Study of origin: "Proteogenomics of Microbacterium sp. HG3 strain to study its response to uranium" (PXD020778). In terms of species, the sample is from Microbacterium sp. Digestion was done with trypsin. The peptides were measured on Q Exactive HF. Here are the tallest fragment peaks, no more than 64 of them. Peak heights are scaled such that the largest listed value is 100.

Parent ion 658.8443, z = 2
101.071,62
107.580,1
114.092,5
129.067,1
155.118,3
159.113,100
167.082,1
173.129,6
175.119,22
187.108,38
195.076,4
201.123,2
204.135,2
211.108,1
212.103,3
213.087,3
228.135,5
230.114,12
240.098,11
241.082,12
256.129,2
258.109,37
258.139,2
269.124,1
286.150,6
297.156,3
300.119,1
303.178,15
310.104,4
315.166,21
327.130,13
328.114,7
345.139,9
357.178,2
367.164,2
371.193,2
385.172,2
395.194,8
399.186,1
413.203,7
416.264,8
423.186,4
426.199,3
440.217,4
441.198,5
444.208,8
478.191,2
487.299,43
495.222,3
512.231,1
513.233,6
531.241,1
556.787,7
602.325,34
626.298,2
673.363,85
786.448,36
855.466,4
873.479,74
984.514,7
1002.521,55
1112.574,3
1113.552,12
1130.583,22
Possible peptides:
1) SVQESIADAIQR (prob. 0.99)
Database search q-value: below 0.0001
Neutral mass: 1315.674 Da
Annotated peaks: {"101.071": "Q immonium", "159.113": "a2", "173.129": "internal-SI-CO", "175.119": "y1", "187.108": "b2", "201.123": "internal-SI", "228.135": "internal-VQ", "230.114": "internal-QE-CO", "240.098": "internal-QE-H2O", "258.109": "internal-QE", "286.150": "y2-NH3", "297.156": "b3-H2O", "303.178": "y2", "315.166": "b3", "327.130": "internal-QES-H2O", "345.139": "internal-QES", "357.178": "internal-VQE", "371.193": "internal-IADA", "416.264": "y3", "426.199": "b4-H2O", "444.208": "b4", "487.299": "y4", "513.233": "b5-H2O", "531.241": "b5", "556.787": "y10-H2O++", "602.325": "y5", "673.363": "y6", "786.448": "y7", "855.466": "y8-H2O", "873.479": "y8", "984.514": "y9-H2O", "1002.521": "y9", "1112.574": "y10-H2O", "1113.552": "y10-NH3", "1130.583": "y10"}